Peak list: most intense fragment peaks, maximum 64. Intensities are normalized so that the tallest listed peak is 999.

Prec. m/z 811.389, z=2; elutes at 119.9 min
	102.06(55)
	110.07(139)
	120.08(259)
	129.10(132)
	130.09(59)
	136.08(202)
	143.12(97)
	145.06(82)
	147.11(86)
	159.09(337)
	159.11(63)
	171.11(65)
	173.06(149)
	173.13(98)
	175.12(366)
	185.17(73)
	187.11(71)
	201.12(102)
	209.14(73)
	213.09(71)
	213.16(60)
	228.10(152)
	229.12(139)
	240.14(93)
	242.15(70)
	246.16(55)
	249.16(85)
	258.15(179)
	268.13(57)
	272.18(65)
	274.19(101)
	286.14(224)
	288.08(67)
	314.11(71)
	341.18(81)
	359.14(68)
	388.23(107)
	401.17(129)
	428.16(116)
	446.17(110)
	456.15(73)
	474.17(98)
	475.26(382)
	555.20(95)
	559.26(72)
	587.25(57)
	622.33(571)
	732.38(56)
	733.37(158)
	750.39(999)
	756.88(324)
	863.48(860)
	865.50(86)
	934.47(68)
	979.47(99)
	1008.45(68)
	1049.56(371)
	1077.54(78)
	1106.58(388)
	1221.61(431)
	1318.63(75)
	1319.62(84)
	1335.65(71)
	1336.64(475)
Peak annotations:
175.12 → y1 +R
274.19 → y2 +V
388.23 → y3 +N
475.26 → y4 +S
622.33 → y5 +F
750.39 → y6 +Q
863.48 → y7 +I
1049.56 → y8 +W
1106.58 → y9 +G
1221.61 → y10 +N[Deamidated]
1336.64 → y11 +D
173.06 → b2 +DG
286.14 → b3 +I
401.17 → b4 +D
732.38 → y6-H2O
733.37 → y6-NH3
1318.63 → y11-H2O
1319.62 → y11-NH3
268.13 → b3-H2O
555.20 → b6-H2O
145.06 → a2
258.15 → a3
143.12 → int. GI-CO
171.11 → int. GI
201.12 → int. ID-CO
229.12 → int. ID
242.15 → int. IQ
288.08 → int. DN[Deamidated]G
359.14 → int. N[Deamidated]GW
474.17 → int. DN[Deamidated]GW
120.08 → Imm-F
159.09 → Imm-W
Rank 1: DGIDN[Deamidated]GWIQFSNVR
P(correct): 99%
Other contenders: none in contention
Calculated monoisotopic mass: 1620.7532 Da; Share of listed intensity explained: 72%; Backbone bonds with an ion: 12 of 13; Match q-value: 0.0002; Measured neutral mass: 1620.763 Da

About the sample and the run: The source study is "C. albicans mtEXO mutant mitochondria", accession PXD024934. Organism(s): Candida albicans. Digestion was done with trypsin. Fragment spectra were generated by HCD and measured on LTQ Orbitrap Elite.